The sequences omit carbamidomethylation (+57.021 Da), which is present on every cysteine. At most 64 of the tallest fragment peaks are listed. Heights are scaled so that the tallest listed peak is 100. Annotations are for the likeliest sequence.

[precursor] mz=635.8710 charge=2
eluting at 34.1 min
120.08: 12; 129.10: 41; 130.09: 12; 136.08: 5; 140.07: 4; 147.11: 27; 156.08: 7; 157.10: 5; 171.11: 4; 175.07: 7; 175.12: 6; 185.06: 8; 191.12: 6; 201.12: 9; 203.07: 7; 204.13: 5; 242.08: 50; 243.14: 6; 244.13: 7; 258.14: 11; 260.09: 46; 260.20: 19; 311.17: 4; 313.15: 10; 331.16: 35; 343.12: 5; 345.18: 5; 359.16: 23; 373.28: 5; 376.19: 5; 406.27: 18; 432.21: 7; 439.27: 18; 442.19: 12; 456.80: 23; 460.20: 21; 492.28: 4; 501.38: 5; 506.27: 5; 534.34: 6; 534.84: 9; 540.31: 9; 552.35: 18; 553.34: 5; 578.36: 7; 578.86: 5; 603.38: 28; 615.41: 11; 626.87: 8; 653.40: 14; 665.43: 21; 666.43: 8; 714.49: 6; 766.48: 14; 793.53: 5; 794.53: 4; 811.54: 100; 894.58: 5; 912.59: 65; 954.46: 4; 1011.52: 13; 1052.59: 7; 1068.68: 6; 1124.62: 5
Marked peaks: 147.11 (y1 +K), 260.20 (y2 +L), 373.28 (y3 +L), 501.38 (y4 +K), 615.41 (y5 +N), 714.49 (y6 +V), 811.54 (y7 +P), 406.27 (y7 2+), 912.59 (y8 +T), 456.80 (y8 2+), 1068.68 (y10 +GV), 534.84 (y10 2+), 578.36 (y11 2+ +S), 203.07 (b2 +DS), 260.09 (b3 +G), 359.16 (b4 +V), 460.20 (b5 +T), 1124.62 (b11), 129.10 (y1-H2O), 130.09 (y1-NH3), 894.58 (y8-H2O), 185.06 (b2-H2O), 242.08 (b3-H2O), 442.19 (b5-H2O), 175.07 (a2), 331.16 (a4), 432.21 (a5), 626.87 (precursor-H2O 2+), 157.10 (int. GV), 201.12 (int. VT), 243.14 (int. NK), 244.13 (int. SGV), 258.14 (int. GVT), 311.17 (int. PVN), 345.18 (int. SGVT), 439.27 (int. PVNK), 552.35 (int. PVNKL), 665.43 (int. PVNKLL)
Best hit: DSGVTPVNKLLK
Conf.: secure, 99%
Alternatives: none in contention
Modified residues: none
Elemental formula: C56H99N15O18
Calculated monoisotopic mass: 1269.7293 Da
Mass error: -1.4 ppm
Observed mass: 1269.727 Da

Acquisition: Sample conditions: run type: standard. Ions fragmented via HCD. The sample consists of synthetic peptides.